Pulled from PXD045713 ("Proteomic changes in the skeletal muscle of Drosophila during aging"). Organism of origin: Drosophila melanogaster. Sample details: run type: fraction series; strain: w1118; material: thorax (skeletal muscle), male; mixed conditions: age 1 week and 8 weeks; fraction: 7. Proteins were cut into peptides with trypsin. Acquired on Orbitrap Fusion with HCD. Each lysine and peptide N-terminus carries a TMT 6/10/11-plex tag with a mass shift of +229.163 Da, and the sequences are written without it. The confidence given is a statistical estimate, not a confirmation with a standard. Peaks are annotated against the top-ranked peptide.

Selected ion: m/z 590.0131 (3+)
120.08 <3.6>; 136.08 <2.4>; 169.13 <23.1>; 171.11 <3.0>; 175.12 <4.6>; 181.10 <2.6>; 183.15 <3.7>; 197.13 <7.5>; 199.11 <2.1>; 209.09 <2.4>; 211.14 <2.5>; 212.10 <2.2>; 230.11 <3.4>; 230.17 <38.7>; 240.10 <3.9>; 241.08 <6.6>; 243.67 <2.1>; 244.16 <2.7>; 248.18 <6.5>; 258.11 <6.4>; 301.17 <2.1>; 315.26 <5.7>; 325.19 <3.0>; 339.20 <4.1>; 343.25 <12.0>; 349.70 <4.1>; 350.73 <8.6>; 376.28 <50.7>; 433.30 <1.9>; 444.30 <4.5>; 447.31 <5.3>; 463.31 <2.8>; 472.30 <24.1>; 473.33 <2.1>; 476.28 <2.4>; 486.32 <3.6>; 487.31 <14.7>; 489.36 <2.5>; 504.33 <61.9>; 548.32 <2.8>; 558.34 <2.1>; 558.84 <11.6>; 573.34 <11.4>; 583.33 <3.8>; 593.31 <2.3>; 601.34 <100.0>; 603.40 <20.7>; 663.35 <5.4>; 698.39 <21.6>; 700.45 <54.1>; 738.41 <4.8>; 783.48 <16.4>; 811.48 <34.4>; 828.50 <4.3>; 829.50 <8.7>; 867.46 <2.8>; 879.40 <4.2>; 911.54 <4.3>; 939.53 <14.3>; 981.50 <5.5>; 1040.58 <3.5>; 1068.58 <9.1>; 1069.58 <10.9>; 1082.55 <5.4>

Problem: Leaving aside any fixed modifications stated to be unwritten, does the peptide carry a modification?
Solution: No, nothing to report.

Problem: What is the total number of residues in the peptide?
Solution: Its length is 11 residues.

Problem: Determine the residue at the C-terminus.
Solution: K, that is, lysine.

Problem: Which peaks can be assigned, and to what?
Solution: 376.28 y1; 504.33 y2; 603.40 y3; 700.45 y4; 350.73 y4²⁺; 829.50 y5; 343.25 b1; 472.30 b2; 601.34 b3; 698.39 b4; 811.48 b5; 939.53 b6; 1068.58 b7; 486.32 y2-H2O; 487.31 y2-NH3; 244.16 y2-NH3²⁺; 583.33 b3-H2O; 315.26 a1; 444.30 a2; 573.34 a3; 783.48 a5; 911.54 a6; 1040.58 a7; 169.13 int(PV-CO); 183.15 int(PL-CO); 197.13 int(PV); 211.14 int(PL); 230.11 int(QE-CO); 240.10 int(QE-H2O); 258.11 int(QE); 325.19 int(PVQ); 339.20 int(PLQ); 230.17 intact tag; 1069.58 b7+i

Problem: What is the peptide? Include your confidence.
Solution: LEEPLQEPVQK - 99%

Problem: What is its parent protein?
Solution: Muscle-specific protein 300 kDa, isoform G (Msp300, M9MRJ4), residues 4159 to 4169.